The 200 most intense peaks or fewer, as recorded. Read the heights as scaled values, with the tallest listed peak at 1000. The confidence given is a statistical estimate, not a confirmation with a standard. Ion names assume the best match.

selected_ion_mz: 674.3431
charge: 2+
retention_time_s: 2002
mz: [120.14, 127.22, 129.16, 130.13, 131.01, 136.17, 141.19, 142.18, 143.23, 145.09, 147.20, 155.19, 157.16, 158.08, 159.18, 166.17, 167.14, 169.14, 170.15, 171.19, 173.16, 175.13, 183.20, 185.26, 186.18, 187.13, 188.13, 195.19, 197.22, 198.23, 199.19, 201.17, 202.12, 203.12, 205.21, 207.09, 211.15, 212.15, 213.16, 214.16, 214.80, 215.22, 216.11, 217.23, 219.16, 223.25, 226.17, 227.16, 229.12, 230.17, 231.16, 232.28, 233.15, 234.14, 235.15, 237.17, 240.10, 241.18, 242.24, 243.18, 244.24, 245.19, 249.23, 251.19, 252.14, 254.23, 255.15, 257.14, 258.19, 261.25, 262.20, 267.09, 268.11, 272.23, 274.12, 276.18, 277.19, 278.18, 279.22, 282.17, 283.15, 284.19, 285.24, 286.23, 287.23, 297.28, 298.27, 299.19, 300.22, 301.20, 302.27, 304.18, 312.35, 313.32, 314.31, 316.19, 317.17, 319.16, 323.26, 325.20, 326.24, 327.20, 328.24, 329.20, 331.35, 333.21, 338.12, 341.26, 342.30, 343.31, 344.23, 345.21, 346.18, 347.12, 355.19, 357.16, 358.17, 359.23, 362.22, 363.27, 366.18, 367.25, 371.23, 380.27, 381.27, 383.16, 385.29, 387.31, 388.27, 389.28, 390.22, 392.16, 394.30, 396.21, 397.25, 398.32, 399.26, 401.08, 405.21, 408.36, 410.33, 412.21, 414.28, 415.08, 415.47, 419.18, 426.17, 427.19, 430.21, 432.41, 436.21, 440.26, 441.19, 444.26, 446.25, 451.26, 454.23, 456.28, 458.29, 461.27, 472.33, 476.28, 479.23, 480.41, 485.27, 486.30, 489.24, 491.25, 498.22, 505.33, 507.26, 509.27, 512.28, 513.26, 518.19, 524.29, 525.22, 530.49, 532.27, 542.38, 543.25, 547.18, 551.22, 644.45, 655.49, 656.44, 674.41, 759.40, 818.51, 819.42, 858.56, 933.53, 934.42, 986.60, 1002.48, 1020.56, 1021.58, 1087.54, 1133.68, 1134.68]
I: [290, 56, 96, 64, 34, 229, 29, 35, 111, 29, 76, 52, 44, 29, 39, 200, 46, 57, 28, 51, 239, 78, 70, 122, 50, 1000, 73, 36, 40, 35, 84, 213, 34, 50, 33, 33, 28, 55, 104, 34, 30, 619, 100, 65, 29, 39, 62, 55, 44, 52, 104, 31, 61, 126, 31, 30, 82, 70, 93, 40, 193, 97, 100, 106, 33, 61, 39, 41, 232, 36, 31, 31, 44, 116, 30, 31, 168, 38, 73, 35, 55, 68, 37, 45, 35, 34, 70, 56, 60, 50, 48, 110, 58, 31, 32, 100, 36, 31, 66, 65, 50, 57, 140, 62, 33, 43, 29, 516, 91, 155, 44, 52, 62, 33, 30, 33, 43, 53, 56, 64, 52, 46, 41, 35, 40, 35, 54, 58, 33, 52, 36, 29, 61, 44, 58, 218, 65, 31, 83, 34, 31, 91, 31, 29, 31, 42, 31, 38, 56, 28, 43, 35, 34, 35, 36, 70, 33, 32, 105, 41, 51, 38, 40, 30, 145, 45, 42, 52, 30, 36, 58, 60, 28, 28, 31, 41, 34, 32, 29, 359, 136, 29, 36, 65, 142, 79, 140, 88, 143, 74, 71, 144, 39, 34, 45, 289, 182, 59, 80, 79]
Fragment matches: {"147.20": "y1 +K", "244.24": "y2 +P", "341.26": "y3 +P", "398.32": "y4 +G", "485.27": "y5 +S", "542.38": "y6 +G", "655.49": "y7 +I", "818.51": "y8 +Y", "933.53": "y9 +D", "1020.56": "y10 +S", "1133.68": "y11 +L", "215.22": "b2 +DV", "328.24": "b3 +L", "129.16": "y1-H2O", "397.25": "b4-H2O", "512.28": "b5-H2O", "187.13": "a2", "300.22": "a3", "387.31": "a4", "136.17": "imm. Y", "399.26": "y4 isotope", "486.30": "y5 isotope", "543.25": "y6 isotope", "656.44": "y7 isotope", "819.42": "y8 isotope", "934.42": "y9 isotope", "1021.58": "y10 isotope"}
Putative peptide: DVLSDYIGSGPPK
Estimated probability: 99%
Error: -0.1 ppm | Share of listed intensity explained: 34% | Bonds covered: 11 of 12 | Cleavage: one end was not made by the enzyme | Stretches of unproven order: D1-V2

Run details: The sample derives from Apis mellifera. The sample: material: hemocytes; extract: cell-surface tryptic shaving peptides. For digestion, trypsin was used. Peptides were fragmented with HCD and the spectra were recorded on Orbitrap Exploris 240. MS2 resolution: low (0.5 m/z tolerance).